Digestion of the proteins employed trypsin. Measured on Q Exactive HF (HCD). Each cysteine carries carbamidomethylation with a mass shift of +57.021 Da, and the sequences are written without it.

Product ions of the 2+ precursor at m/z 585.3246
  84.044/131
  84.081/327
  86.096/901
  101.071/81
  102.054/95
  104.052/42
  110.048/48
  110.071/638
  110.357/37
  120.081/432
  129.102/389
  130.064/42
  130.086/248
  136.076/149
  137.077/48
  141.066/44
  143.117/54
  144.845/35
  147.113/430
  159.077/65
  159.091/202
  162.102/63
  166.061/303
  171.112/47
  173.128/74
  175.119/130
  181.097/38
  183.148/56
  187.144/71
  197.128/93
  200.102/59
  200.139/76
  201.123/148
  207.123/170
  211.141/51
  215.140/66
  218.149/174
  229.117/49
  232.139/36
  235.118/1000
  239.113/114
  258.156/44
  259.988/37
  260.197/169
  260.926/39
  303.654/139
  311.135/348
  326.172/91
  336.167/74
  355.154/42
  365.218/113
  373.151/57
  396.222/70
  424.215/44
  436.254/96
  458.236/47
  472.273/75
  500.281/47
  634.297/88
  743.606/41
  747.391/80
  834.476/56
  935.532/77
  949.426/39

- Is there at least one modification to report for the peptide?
  No, none to report.

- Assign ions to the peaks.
  m/z 84.081: immonium K-NH3
m/z 86.096: immonium L/I
m/z 110.071: immonium H
m/z 120.081: immonium F
m/z 129.102: y1-H2O
m/z 130.086: y1-NH3
m/z 143.117: int VA-CO
m/z 147.113: y1
m/z 159.091: immonium W
m/z 171.112: int VA
m/z 187.144: int TL-CO
m/z 197.128: int TL-H2O
m/z 200.139: y2-H2O
m/z 201.123: y2-NH3
m/z 207.123: a2
m/z 215.140: int TL
m/z 218.149: y2
m/z 235.118: b2
m/z 239.113: int HT
m/z 336.167: b3
m/z 365.218: y3
m/z 436.254: y4
m/z 935.532: y8

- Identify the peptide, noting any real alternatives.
  PHTLWVAFAK [99%]